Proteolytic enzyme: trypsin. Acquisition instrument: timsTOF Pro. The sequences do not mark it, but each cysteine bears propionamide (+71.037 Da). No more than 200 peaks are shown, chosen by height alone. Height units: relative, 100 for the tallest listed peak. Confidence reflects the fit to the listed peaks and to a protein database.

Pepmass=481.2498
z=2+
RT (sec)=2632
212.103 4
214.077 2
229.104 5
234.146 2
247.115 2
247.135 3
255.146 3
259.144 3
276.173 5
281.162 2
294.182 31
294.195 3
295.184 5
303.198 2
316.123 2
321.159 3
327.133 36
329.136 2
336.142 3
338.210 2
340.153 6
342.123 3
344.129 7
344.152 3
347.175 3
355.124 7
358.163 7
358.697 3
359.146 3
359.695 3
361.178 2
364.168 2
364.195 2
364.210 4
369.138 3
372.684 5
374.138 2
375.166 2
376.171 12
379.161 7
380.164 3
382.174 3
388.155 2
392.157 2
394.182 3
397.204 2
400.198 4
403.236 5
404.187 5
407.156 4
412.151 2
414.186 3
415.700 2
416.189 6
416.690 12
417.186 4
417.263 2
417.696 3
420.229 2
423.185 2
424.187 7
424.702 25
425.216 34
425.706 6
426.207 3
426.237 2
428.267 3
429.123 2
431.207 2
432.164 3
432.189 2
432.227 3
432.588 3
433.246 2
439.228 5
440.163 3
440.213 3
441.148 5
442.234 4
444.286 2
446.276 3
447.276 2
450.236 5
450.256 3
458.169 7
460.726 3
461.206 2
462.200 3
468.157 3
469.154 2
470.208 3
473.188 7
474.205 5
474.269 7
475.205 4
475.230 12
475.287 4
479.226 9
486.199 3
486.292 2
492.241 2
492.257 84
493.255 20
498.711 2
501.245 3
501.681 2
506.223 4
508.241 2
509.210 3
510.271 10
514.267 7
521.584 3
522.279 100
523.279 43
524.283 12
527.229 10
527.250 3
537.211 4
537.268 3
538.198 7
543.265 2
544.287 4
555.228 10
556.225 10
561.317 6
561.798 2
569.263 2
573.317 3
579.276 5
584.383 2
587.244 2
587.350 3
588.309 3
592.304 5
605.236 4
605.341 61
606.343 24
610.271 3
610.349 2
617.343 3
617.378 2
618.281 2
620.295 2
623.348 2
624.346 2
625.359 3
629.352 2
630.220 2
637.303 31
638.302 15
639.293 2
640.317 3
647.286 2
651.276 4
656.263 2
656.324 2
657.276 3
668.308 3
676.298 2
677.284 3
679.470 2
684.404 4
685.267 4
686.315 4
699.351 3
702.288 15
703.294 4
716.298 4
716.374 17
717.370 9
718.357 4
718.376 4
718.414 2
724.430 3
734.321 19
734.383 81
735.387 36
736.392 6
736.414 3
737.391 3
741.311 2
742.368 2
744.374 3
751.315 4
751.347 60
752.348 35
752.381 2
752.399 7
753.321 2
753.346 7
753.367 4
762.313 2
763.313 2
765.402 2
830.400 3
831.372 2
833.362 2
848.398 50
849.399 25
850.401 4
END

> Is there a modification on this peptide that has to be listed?
No, none to report.

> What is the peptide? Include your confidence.
LPNDPMFK (confidence 0.99)

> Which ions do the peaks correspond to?
y2-H2O at 276.173, y2 at 294.182, y2 M+1 at 295.184, internal-PND at 327.133, internal-DPM at 344.129, y6 2+ at 376.171, y7-H2O 2+ at 415.700, y7-NH3 2+ at 416.189, b4-NH3 at 423.185, internal-PNDP at 424.187, y7 2+ at 424.702, b4 at 440.213, internal-NDPM at 458.169, y4 at 522.279, y4 M+1 at 523.279, y4 M+2 at 524.283, b5 at 537.268, internal-PNDPM at 555.228, y5 at 637.303, y5 M+1 at 638.302, a6 at 640.317, b6-NH3 at 651.276, b6 at 668.308, internal-PNDPMF at 702.288, internal-PNDPMF M+1 at 703.294, y6-NH3 at 734.321, y6 at 751.347, y6 M+1 at 752.348, y7-NH3 at 831.372, y7 at 848.398, y7 M+1 at 849.399, y7 M+2 at 850.401

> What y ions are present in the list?
y2, y4, y5, y6 and y7.

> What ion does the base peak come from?
Assignment for m/z 522.279: y4, i.e. the last 4 residues (PMFK), charge 1+.

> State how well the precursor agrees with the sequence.
Against the calculated m/z of 481.2442, the error is +11.6 ppm.

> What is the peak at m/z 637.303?
The ion y5 gives the peak at m/z 637.303; it corresponds to the last 5 residues (DPMFK), charge 1+.